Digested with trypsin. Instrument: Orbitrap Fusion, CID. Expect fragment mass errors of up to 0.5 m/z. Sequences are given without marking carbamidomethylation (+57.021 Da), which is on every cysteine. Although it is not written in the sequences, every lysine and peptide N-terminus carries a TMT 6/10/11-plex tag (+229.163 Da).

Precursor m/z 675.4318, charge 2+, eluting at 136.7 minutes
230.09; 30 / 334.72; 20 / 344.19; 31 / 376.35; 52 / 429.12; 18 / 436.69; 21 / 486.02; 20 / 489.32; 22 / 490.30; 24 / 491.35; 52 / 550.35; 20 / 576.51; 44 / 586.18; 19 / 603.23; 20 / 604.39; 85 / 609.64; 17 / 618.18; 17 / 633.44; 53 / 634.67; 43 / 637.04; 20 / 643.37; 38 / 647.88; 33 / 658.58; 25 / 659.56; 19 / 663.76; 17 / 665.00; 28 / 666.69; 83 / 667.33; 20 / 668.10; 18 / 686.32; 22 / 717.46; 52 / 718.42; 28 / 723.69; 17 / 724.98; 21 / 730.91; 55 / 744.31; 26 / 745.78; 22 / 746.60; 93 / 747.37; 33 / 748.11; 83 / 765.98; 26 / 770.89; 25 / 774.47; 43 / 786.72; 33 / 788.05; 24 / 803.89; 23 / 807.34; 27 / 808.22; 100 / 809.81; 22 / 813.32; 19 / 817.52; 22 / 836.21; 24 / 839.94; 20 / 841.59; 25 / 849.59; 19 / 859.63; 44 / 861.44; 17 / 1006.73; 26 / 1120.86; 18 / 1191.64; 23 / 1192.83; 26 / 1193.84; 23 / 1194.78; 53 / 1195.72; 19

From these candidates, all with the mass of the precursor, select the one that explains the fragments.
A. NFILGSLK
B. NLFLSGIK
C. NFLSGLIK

The answer is A, NFILGSLK. Counting the matched b and y ions gives 13 for A, 9 for B and 11 for C.

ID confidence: very strong
Peak assignments:
376.35 → y1
489.32 → y2
576.51 → y3
633.44 → y4
746.60 → y5
859.63 → y6
1006.73 → y7
344.19 → b1
491.35 → b2
604.39 → b3
717.46 → b4
774.47 → b5
861.44 → b6
841.59 → y6-H2O
666.69 → p-H2O^2
718.42 → b4+i